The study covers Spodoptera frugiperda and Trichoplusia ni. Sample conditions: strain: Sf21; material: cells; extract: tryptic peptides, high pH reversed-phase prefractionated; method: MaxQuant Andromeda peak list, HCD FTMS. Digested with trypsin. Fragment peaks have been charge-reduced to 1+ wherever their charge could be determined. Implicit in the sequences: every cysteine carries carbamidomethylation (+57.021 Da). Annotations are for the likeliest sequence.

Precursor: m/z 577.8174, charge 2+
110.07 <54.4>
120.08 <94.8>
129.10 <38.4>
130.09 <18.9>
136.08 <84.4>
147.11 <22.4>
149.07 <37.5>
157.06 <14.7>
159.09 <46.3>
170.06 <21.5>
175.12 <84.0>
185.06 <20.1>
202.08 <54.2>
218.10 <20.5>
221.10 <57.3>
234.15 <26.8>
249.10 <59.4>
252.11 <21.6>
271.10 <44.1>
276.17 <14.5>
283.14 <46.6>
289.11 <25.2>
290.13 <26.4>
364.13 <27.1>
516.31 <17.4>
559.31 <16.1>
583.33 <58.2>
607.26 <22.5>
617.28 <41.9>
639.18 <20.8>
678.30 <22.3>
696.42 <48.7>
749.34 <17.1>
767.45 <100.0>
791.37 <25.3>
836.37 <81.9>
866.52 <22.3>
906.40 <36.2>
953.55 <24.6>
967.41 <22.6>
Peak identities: y1 +R = 175.12 | y2 +T = 276.17 | y5 +GHL = 583.33 | y6 +L = 696.42 | y7 +A = 767.45 | y8 +V = 866.52 | y9 +S = 953.55 | b2 +SN = 202.08 | b3 +S = 289.11 | b2-NH3 = 185.06 | b3-H2O = 271.10 | imm(H) = 110.07
Sequence: SNSVALGHLTR
Assignment confidence: near certain, 99%
Modified residues: none
Elemental formula: C48H83N17O16
Calculated mass: 1153.6204 Da
Precursor error: -0.1 ppm
Explained intensity: 36%
Cleavages seen: 7 of 10
Order not shown by the fragments: S1-N2, G7-L9